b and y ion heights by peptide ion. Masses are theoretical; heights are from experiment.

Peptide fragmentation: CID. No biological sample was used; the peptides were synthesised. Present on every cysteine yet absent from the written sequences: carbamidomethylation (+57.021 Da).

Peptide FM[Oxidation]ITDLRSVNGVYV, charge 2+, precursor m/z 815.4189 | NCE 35
281.15/29 = y2
295.11/6 = b2
380.22/2 = y3
408.20/5 = b3
437.24/3 = y4
447.23/1 = b7 2+
447.25/1 = y8 2+
509.24/2 = b4
540.28/1 = b9 2+
551.28/4 = y5
561.30/1 = y10 2+
597.30/5 = b10 2+
624.27/10 = b5
625.81/9 = b11 2+
650.35/4 = y6
668.37/3 = y12 2+
675.35/59 = b12 2+
737.35/11 = b6
737.38/11 = y7
756.88/100 = b13 2+
893.45/31 = b7
893.48/31 = y8
980.49/4 = b8
1006.57/11 = y9
1079.56/29 = b9
1121.59/7 = y10
1193.60/18 = b10
1222.64/13 = y11
1250.62/7 = b11
1335.73/15 = y12
1349.69/90 = b12
1482.76/1 = y13

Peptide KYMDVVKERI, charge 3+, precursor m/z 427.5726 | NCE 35
132.10/1 = y1
209.13/1 = y3 2+
212.11/1 = b3 2+
269.62/1 = b4 2+
273.17/4 = y4 2+
288.20/1 = y2
292.17/1 = b2
319.15/1 = b5 2+
322.71/4 = y5 2+
368.69/1 = b6 2+
372.24/38 = y6 2+
417.25/8 = y3
429.76/1 = y7 2+
495.28/19 = y8 2+
497.26/1 = b8 2+
538.23/6 = b4
545.34/14 = y4
576.81/100 = y9 2+
637.30/3 = b5
644.41/3 = y5
736.37/1 = b6
743.48/1 = y6
858.50/2 = y7
864.46/1 = b7
989.54/1 = y8

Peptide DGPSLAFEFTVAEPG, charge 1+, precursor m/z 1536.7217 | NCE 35
573.29/3 = y6
688.33/2 = b7
817.37/12 = b8
849.40/7 = y8
964.44/18 = b9
996.47/3 = y9
1065.49/13 = b10
1067.50/3 = y10
1164.56/49 = b11
1180.59/2 = y11
1235.59/46 = b12
1267.62/6 = y12
1364.64/100 = b13
1364.67/100 = y13
1461.69/3 = b14

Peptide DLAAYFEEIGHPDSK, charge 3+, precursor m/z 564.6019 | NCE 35
229.12/8 = b2
234.14/1 = y2
292.15/1 = y5 2+
300.16/5 = b3
320.66/1 = y6 2+
349.17/1 = y3
371.19/3 = b4
377.20/1 = y7 2+
441.72/1 = y8 2+
446.22/1 = y4
506.24/2 = y9 2+
534.26/2 = b5
579.77/8 = y10 2+
583.28/1 = y5
623.79/1 = b11 2+
640.30/1 = y6
661.31/13 = y11 2+
672.32/1 = b12 2+
681.32/1 = b6
696.83/19 = y12 2+
729.83/1 = b13 2+
732.34/100 = y13 2+
753.39/1 = y7
773.35/1 = b14 2+
788.89/1 = y14 2+
810.37/1 = b7
882.43/1 = y8
939.41/1 = b8
1011.47/1 = y9
1052.49/1 = b9
1109.52/1 = b10
1158.54/1 = y10
1246.57/1 = b11

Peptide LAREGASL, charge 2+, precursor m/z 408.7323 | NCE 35
132.10/20 = y1
185.13/9 = b2
219.13/54 = y2
264.15/1 = b5 2+
290.17/3 = y3
299.67/2 = b6 2+
341.23/16 = b3
343.19/21 = b7 2+
347.19/2 = y4
470.27/6 = b4
476.24/6 = y5
527.29/9 = b5
598.33/100 = b6
632.34/35 = y6
685.36/80 = b7
703.37/21 = y7

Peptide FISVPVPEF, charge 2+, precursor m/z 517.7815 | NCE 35
166.09/10 = y1
261.16/7 = b2
295.13/3 = y2
392.18/100 = y3
447.26/20 = b4
491.25/2 = y4
544.31/1 = b5
588.30/48 = y5
643.38/69 = b6
740.43/1 = b7
774.40/16 = y7
869.48/24 = b8

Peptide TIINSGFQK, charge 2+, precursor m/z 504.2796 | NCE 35
147.11/1 = y1
215.14/25 = b2
240.13/1 = y4 2+
275.17/1 = y2
328.22/5 = b3
397.21/9 = y7 2+
422.24/2 = y3
442.27/2 = b4
453.76/2 = y8 2+
479.26/4 = y4
529.30/2 = b5
566.29/5 = y5
586.32/1 = b6
680.34/22 = y6
733.39/1 = b7
793.42/100 = y7
861.45/2 = b8
906.50/1 = y8

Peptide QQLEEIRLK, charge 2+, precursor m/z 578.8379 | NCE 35
257.12/18 = b2
260.20/12 = y2
265.19/1 = y4 2+
329.72/1 = y5 2+
370.21/10 = b3
416.30/61 = y3
449.24/4 = b7 2+
499.25/6 = b4
514.81/11 = y8 2+
628.29/10 = b5
658.42/90 = y5
741.38/5 = b6
787.47/84 = y6
897.48/10 = b7
900.55/100 = y7
1010.56/15 = b8
1028.61/8 = y8

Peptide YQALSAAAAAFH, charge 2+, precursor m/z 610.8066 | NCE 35
292.13/38 = b2
294.15/1 = y6 2+
303.15/4 = y2
363.17/28 = b3
373.19/1 = y8 2+
374.18/11 = y3
429.73/1 = y9 2+
445.22/15 = y4
465.25/1 = y10 2+
476.25/17 = b4
516.26/17 = y5
529.27/3 = y11 2+
563.28/8 = b5
587.29/23 = y6
634.32/9 = b6
658.33/23 = y7
705.36/7 = b7
745.36/57 = y8
776.39/7 = b8
847.43/9 = b9
858.45/29 = y9
918.47/3 = b10
929.48/100 = y10
1057.54/1 = y11
1065.54/2 = b11

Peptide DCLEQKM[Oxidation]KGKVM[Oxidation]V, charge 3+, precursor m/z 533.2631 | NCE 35
265.12/3 = y2
275.16/1 = y5 2+
276.06/19 = b2
339.20/2 = y6 2+
364.19/2 = y3
387.68/2 = b6 2+
389.15/6 = b3
412.72/4 = y7 2+
461.19/3 = b7 2+
476.77/17 = y8 2+
492.29/4 = y4
518.19/22 = b4
525.24/8 = b8 2+
540.80/8 = y9 2+
549.31/17 = y5
553.75/1 = b9 2+
605.32/30 = y10 2+
617.80/4 = b10 2+
646.25/4 = b5
661.86/100 = y11 2+
667.33/7 = b11 2+
677.40/9 = y6
740.85/24 = b12 2+
774.35/4 = b6
824.44/2 = y7
921.38/2 = b7
952.53/1 = y8
1049.48/1 = b8
1080.59/1 = y9
1106.50/1 = b9

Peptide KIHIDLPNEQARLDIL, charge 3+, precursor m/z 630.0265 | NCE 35
242.19/2 = b2
245.19/5 = y2
304.18/1 = b5 2+
315.20/1 = y5 2+
360.21/2 = y3
360.72/2 = b6 2+
379.25/3 = b3
409.25/3 = b7 2+
466.27/3 = b8 2+
473.30/2 = y4
479.27/2 = y8 2+
492.33/4 = b4
530.79/9 = b9 2+
536.29/3 = y9 2+
584.82/16 = y10 2+
607.36/11 = b5
630.34/1 = b11 2+
641.36/2 = y11 2+
698.88/3 = y12 2+
700.44/9 = y6
708.39/6 = b12 2+
720.44/10 = b6
755.42/4 = y13 2+
764.93/5 = b13 2+
817.49/2 = b7
822.45/79 = b14 2+
828.49/11 = y7
878.99/100 = b15 2+
931.54/2 = b8
957.54/2 = y8
1060.58/2 = b9
1071.58/2 = y9
1168.63/1 = y10
1188.64/1 = b10
1259.67/1 = b11
1281.72/1 = y11
1396.74/1 = y12
1528.86/1 = b13